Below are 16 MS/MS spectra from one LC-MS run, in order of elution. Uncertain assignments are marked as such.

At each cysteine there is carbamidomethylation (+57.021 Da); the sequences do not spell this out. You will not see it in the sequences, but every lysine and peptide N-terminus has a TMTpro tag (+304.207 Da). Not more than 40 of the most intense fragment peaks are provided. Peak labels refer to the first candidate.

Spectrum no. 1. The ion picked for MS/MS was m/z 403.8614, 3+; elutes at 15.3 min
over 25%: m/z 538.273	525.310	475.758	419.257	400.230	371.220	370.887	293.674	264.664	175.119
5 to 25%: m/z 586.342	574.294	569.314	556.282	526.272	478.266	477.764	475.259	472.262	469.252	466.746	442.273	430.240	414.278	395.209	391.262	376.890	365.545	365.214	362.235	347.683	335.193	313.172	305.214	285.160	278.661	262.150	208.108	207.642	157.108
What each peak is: y1+ at 175.119, y3+ at 400.230, b1+ at 362.235, b2+ at 419.257, b3++ at 278.661, y1-H2O+ at 157.108, y4-H3PO4+ at 469.252, y5-H3PO4+ at 556.282, b4-H2O++ at 313.172, a2+ at 391.262, intact tag at 305.214
First choice: GGHSS[+79.9663]PQR
Confidence in the match: 90%
Also possible: GGHS[+79.9663]SPQR - 10%
Localization is not certain.
Modifications: phosphorylation on S5; Formula: C40[13C]7H78N15[15N]2O18P; From protein: Neurabin-1 (PPP1R9A, Q9ULJ8); Location: 91-98; Species: Homo sapiens; Observed mass: 1208.562 Da

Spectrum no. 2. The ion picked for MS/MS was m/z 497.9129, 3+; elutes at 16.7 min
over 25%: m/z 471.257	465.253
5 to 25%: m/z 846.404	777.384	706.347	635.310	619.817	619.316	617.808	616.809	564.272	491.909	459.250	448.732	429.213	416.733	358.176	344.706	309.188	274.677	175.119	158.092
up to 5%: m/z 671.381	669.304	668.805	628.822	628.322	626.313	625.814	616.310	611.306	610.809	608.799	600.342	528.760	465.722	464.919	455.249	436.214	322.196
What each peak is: y1+ at 175.119, y4+ at 436.214, y5+ at 564.272, y6+ at 635.310, y7+ at 706.347, y8+ at 777.384, b2++ at 274.677, b3++ at 358.176, b5++ at 429.213, b7++ at 528.760, y1-NH3+ at 158.092, y9-H3PO4+ at 846.404, b3-H3PO4++ at 309.188, b4-H3PO4++ at 344.706, precursor-H3PO4+++ at 465.253, precursor-H2O+++ at 491.909
First choice: SRS[+79.9663]AAAQSSSR
Confidence in the match: 90%
Also possible: S[+79.9663]RSAAAQSSSR - 10%
Localization is not certain.
Modifications: phosphorylation on S3; Formula: C49[13C]7H100N19[15N]2O24P; From protein: Zinc finger B-box domain-containing protein 1 (ZBBX, A8MT70); Location: 658-668; Species: Homo sapiens; Observed mass: 1490.717 Da

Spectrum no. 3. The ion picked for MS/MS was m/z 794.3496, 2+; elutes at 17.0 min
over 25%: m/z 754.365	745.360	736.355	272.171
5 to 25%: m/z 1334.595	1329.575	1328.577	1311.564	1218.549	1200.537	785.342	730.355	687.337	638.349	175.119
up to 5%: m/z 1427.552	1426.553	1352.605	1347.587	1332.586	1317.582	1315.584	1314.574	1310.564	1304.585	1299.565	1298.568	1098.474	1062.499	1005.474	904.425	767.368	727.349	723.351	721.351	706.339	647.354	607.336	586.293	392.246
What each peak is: y1+ at 175.119, y2+ at 272.171, b1+ at 392.246, b3+ at 607.336, b4+ at 767.368, b5+ at 904.425, b6+ at 1005.474, b7+ at 1062.499, y6-H3PO4+ at 586.293, y7-H3PO4+ at 723.351, y10-H3PO4+ at 1098.474, b9-H3PO4+ at 1218.549, precursor-H3PO4++ at 745.360, precursor-H2O++ at 785.342
First choice: SSQCHTGSS[+79.9663]PR
Confidence in the match: 90%
Also possible: SSQCHTGS[+79.9663]SPR - 10%
Localization is not certain.
Modifications: phosphorylation on S9; Formula: C53[13C]7H100N19[15N]2O25PS; From protein: NF-kappa-B-repressing factor (NKRF, O15226); Location: 421-431; Species: Homo sapiens; Observed mass: 1586.685 Da

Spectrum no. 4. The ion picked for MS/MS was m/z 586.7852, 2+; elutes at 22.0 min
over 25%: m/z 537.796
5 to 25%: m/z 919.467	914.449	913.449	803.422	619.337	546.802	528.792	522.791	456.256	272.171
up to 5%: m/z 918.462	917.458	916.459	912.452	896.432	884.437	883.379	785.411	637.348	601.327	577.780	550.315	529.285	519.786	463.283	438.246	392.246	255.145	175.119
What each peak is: y1+ at 175.119, y2+ at 272.171, y4+ at 456.256, b1+ at 392.246, b2+ at 463.283, b3+ at 550.315, y2-NH3+ at 255.145, y4-H2O+ at 438.246, b4-H3PO4+ at 619.337, b6-H3PO4+ at 803.422, b6-H2O+ at 883.379, precursor-H3PO4++ at 537.796, precursor-H2O++ at 577.780
First choice: SASS[+79.9663]PSPR
Confidence in the match: 60%
Also possible: SASSPS[+79.9663]PR - 40%
Localization is not certain.
From protein: E3 ubiquitin-protein ligase TRIP12 (TRIP12, Q14669); Location: 236-243; Species: Homo sapiens; Observed mass: 1171.556 Da

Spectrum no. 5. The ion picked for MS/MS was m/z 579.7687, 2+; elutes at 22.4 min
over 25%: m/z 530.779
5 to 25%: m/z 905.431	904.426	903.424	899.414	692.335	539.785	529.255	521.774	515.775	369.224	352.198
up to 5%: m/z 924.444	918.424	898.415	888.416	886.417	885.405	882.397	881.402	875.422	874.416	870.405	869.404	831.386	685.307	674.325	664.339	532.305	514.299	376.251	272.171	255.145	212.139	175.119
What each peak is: y1+ at 175.119, y2+ at 272.171, y3+ at 369.224, y4+ at 529.255, b1+ at 376.251, y2-NH3+ at 255.145, y3-NH3+ at 352.198, y6-H3PO4+ at 685.307, b3-H3PO4+ at 532.305, b4-H3PO4+ at 692.335, precursor-H3PO4++ at 530.779
First choice: ASS[+79.9663]CPPR
Confidence in the match: 60%
Also possible: AS[+79.9663]SCPPR - 35%
Localization is not certain.
From protein: SUMO-interacting motif-containing protein 1 (SIMC1, Q8NDZ2); Location: 220-226; Species: Homo sapiens; Observed mass: 1157.523 Da

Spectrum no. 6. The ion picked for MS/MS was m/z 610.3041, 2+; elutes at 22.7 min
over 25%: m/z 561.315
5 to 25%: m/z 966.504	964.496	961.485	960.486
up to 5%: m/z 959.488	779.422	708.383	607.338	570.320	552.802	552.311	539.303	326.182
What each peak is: b3+ at 607.338, b4+ at 708.383, b5+ at 779.422, precursor-H3PO4++ at 561.315
First choice: STNTAVS[+79.9663]R
Confidence in the match: 90%
Also possible: n/a
Modifications: phosphorylation on S7; Formula: C40[13C]7H84N13[15N]2O20P; From protein: Arginine and glutamate-rich protein 1 (ARGLU1, Q9NWB6); Location: 60-67; Species: Homo sapiens; Observed mass: 1218.594 Da

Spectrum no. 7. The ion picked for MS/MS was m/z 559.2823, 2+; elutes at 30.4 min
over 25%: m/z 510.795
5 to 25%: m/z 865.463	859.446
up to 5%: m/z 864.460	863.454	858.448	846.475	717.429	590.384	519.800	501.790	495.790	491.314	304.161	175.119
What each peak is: y1+ at 175.119, y2+ at 304.161, b2+ at 491.314, b3+ at 590.384
First choice: SVVGS[+79.9663]ER
Confidence in the match: 90%
Also possible: n/a
Modifications: phosphorylation on S5; Formula: C37[13C]7H78N11[15N]2O18P; Observed mass: 1116.550 Da

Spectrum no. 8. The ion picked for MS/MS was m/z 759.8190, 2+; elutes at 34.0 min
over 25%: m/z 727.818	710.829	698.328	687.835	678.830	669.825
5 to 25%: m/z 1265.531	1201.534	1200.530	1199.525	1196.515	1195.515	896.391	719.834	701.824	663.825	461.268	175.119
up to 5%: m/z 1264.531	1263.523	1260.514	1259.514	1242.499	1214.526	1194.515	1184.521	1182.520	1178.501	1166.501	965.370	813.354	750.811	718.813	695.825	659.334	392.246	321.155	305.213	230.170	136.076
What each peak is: y1+ at 175.119, y5+ at 698.328, y6+ at 813.354, b1+ at 392.246, y2-NH3+ at 321.155, y7-CH4SO+ at 896.391, b2-H3PO4+ at 461.268, precursor-H3PO4++ at 710.829, precursor-CH4SO++ at 727.818, precursor-H2O++ at 750.811, Y immonium at 136.076, intact tag at 305.213
First choice: SS[+79.9663]M[+15.9949]DSCLYR
Confidence in the match: 90%
Also possible: S[+79.9663]SM[+15.9949]DSCLYR - 5%
Localization is not certain.
Modifications: phosphorylation on S2 and oxidation on M3; Formula: C52[13C]7H97N14[15N]2O24PS2; From protein: Protein TANC2 (TANC2, Q9HCD6); Location: 219-227; Species: Homo sapiens; Observed mass: 1517.623 Da

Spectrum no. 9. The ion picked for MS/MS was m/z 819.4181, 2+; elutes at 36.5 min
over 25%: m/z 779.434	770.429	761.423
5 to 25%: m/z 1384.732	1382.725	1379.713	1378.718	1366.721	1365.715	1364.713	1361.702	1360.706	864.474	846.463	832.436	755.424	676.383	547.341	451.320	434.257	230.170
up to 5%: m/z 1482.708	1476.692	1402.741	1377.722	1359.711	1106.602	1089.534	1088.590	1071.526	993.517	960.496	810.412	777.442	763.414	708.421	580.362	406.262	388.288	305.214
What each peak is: y1+ at 451.320, y2+ at 580.362, y3+ at 708.421, b1+ at 434.257, b2+ at 547.341, b3+ at 676.383, b4+ at 763.414, y4-H3PO4+ at 777.442, y5-H3PO4+ at 864.474, y6-H3PO4+ at 993.517, y7-H3PO4+ at 1106.602, b5-H3PO4+ at 832.436, b6-H3PO4+ at 960.496, b7-H3PO4+ at 1089.534, a1+ at 406.262, precursor-H3PO4++ at 770.429, precursor-H2O++ at 810.412, intact tag at 305.214
First choice: ELESS[+79.9663]QEK
Confidence in the match: 98%
Also possible: n/a
Modifications: phosphorylation on S5; Formula: C54[13C]14H115N12[15N]4O27P; From protein: Neuron navigator 1 (NAV1, Q8NEY1); Location: 1089-1096; Species: Homo sapiens; Observed mass: 1636.822 Da

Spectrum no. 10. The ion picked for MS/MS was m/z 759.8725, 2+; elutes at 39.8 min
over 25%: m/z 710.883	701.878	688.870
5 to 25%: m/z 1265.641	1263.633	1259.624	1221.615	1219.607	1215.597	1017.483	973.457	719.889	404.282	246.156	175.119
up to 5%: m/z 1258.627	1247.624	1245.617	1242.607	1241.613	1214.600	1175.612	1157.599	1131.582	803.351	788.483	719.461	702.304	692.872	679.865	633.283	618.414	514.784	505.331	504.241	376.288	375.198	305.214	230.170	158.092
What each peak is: y1+ at 175.119, y2+ at 246.156, y3+ at 375.198, y4+ at 504.241, y5+ at 633.283, b1+ at 404.282, b2+ at 505.331, b3+ at 618.414, b4+ at 719.461, y1-NH3+ at 158.092, y6-H3PO4+ at 702.304, y7-H3PO4+ at 803.351, y9-H3PO4+ at 1017.483, b5-H3PO4+ at 788.483, b8-H3PO4+ at 1175.612, a1+ at 376.288, precursor-H3PO4++ at 710.883, intact tag at 305.214
First choice: VTLTS[+79.9663]EEEAR
Confidence in the match: 98%
Also possible: n/a
Modifications: phosphorylation on S5; Formula: C54[13C]7H105N14[15N]2O26P; From protein: L-lactate dehydrogenase A chain (LDHA, P00338); Location: 306-315; Species: Homo sapiens; Observed mass: 1517.730 Da

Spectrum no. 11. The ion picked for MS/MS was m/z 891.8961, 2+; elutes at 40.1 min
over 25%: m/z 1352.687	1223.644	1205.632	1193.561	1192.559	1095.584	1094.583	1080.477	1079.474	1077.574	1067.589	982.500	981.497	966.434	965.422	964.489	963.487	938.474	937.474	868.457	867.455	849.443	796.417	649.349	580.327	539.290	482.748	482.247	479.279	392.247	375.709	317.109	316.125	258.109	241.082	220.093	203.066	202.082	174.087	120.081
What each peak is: y2+ at 220.093, b1+ at 392.247, b2+ at 479.279, b3+ at 580.327, b6+ at 965.422, b7+ at 1079.474, b8+ at 1192.559, y2-H2O+ at 202.082, y2-NH3+ at 203.066, y3-H2O+ at 316.125, y3-NH3+ at 317.109, b4-H3PO4+ at 649.349, b5-H3PO4+ at 796.417, b6-H3PO4+ at 867.455, b7-H3PO4+ at 981.497, b8-H3PO4+ at 1094.583, internal QE at 258.109, F immonium at 120.081, b6-H3PO4+ 13C at 868.457, b6+ 13C at 966.434
First choice: SSTS[+79.9663]FANIQENSN
Confidence in the match: 98%
Also possible: n/a
Modifications: phosphorylation on S4; Formula: C64[13C]7H113N18[15N]2O31P; From protein: Osteopetrosis-associated transmembrane protein 1 (OSTM1, Q86WC4); Location: 322-334; Species: Homo sapiens; Observed mass: 1781.778 Da

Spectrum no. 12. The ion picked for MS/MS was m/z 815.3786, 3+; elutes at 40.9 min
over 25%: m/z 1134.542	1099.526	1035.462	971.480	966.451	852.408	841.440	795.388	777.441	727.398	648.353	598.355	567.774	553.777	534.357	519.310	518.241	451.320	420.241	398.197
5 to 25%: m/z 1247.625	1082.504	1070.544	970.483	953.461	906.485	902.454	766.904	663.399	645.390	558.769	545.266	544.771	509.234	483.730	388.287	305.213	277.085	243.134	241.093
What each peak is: y1+ at 451.320, y2+ at 598.355, y3+ at 727.398, y4+ at 841.440, y5+ at 970.483, y6+ at 1099.526, b1+ at 420.241, b2+ at 519.310, b3+ at 648.353, b4+ at 795.388, b5+ at 852.408, b6+ at 966.451, y2-CH4SO+ at 534.357, y3-CH4SO+ at 663.399, y4-CH4SO+ at 777.441, y5-CH4SO+ at 906.485, y5-NH3+ at 953.461, y6-NH3+ at 1082.504, b6-CH4SO+ at 902.454, b8-H3PO4+ at 1134.542, b9-H3PO4+ at 1247.625, internal IE at 243.134, internal EM[+15.9949] at 277.085, intact tag at 305.213
First choice: DVEM[+15.9949]GNS[+79.9663]VIEENEM[+15.9949]K
Confidence in the match: 99%
Also possible: n/a
Modifications: oxidation on M4, phosphorylation on S7 and oxidation on M14; Formula: C85[13C]14H165N20[15N]4O40PS2; From protein: Excitatory amino acid transporter 1 (SLC1A3, P43003); Location: 506-520; Species: Homo sapiens; Observed mass: 2443.114 Da

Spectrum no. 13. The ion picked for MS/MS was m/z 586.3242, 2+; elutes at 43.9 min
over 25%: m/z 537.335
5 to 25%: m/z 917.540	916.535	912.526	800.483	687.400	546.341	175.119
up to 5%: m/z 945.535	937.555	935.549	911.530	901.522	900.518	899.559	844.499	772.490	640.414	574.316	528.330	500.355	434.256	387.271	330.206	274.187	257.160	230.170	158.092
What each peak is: y1+ at 175.119, y2+ at 274.187, y3+ at 387.271, y4+ at 500.355, b1+ at 434.256, y1-NH3+ at 158.092, y2-NH3+ at 257.160, y6-H3PO4+ at 640.414, b3-H3PO4+ at 574.316, b4-H3PO4+ at 687.400, b5-H3PO4+ at 800.483, b6-H3PO4+ at 899.559, precursor-H3PO4++ at 537.335
First choice: EGT[+79.9663]LIVR
Confidence in the match: 99%
Also possible: n/a
Modifications: phosphorylation on T3; Formula: C42[13C]7H88N11[15N]2O17P; Observed mass: 1170.634 Da

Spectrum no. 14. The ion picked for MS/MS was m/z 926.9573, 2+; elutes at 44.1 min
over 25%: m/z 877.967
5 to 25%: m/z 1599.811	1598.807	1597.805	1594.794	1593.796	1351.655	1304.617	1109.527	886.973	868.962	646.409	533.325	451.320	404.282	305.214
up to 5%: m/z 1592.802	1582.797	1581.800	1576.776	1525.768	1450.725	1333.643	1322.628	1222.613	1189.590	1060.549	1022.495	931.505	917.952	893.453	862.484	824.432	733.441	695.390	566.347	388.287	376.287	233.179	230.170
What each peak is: y1+ at 451.320, y2+ at 566.347, y3+ at 695.390, y4+ at 824.432, b1+ at 404.282, b2+ at 533.325, b3+ at 646.409, b4+ at 733.441, b5+ at 862.484, y5-H3PO4+ at 893.453, y6-H3PO4+ at 1022.495, y7-H3PO4+ at 1109.527, y8-H3PO4+ at 1222.613, y9-H3PO4+ at 1351.655, b6-H3PO4+ at 931.505, b7-H3PO4+ at 1060.549, b8-H3PO4+ at 1189.590, b9-H3PO4+ at 1304.617, a1+ at 376.287, precursor-H3PO4++ at 877.967, precursor-H2O++ at 917.952, intact tag at 305.214
First choice: VELSES[+79.9663]EEDK
Confidence in the match: 99%
Also possible: n/a
Modifications: phosphorylation on S6; Formula: C63[13C]14H128N13[15N]4O32P; From protein: Serine/arginine repetitive matrix protein 1 (SRRM1, Q8IYB3); Location: 460-469; Species: Homo sapiens; Observed mass: 1851.900 Da

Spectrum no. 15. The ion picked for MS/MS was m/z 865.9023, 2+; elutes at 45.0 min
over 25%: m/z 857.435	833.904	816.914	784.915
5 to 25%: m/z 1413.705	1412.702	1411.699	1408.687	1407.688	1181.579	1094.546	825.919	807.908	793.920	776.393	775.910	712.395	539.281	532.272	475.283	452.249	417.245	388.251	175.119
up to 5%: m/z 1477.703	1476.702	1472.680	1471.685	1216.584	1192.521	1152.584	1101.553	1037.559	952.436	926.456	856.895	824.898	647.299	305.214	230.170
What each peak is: y1+ at 175.119, y3+ at 417.245, y4+ at 532.272, y5+ at 647.299, y7+ at 857.435, y10+ at 1192.521, b1+ at 452.249, b2+ at 539.281, y8-H3PO4+ at 926.456, y10-H3PO4+ at 1094.546, y11-H3PO4+ at 1181.579, b2-CH4SO+ at 475.283, b5-H3PO4+ at 776.393, b8-H3PO4+ at 1101.553, b9-H3PO4+ at 1216.584, precursor-H3PO4++ at 816.914, precursor-CH4SO++ at 833.904, precursor-H2O++ at 856.895, intact tag at 305.214
First choice: M[+15.9949]SPAS[+79.9663]PIDDIER
Confidence in the match: 99%
Also possible: n/a
Modifications: oxidation on M1 and phosphorylation on S5; Formula: C63[13C]7H117N16[15N]2O28PS; From protein: ELL-associated factor 2 (EAF2, Q96CJ1); Location: 150-161; Species: Homo sapiens; Observed mass: 1729.790 Da

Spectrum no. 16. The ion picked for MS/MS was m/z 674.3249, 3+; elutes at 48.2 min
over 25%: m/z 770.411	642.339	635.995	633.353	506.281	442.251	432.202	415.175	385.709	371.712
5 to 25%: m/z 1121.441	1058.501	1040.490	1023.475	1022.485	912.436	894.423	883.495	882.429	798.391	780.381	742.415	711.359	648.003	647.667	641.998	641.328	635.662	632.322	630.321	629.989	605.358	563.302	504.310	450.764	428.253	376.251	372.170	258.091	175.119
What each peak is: y1+ at 175.119, y3+ at 432.202, y5+ at 642.339, b1+ at 376.251, b2+ at 504.310, b3+ at 633.353, b4+ at 770.411, b4++ at 385.709, b5+ at 883.495, b5++ at 442.251, b6++ at 506.281, b7++ at 563.302, y3-NH3+ at 415.175, y6-H3PO4+ at 711.359, y7-H3PO4+ at 798.391, y8-H3PO4+ at 912.436, y9-H3PO4+ at 1040.490, y9-NH3+ at 1121.441, b9-H3PO4++ at 641.328, a3+ at 605.358, a4+ at 742.415, internal PC at 258.091
First choice: AQEHLQNSS[+79.9663]PLPCR
Confidence in the match: 95%
Also possible: n/a
Modifications: phosphorylation on S9; Formula: C75[13C]7H135N24[15N]2O29PS; From protein: Protein FAM161A (FAM161A, Q3B820); Location: 388-401; Species: Homo sapiens; Observed mass: 2019.953 Da

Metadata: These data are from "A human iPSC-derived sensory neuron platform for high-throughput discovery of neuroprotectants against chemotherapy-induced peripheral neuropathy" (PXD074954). Sample origin: Homo sapiens. Sample details: run type: fraction series; extract: Fe-NTA phosphopeptide enrichment; fraction: 9. Proteins were cut into peptides with trypsin. Instrument: Orbitrap Ascend; fragmentation: HCD.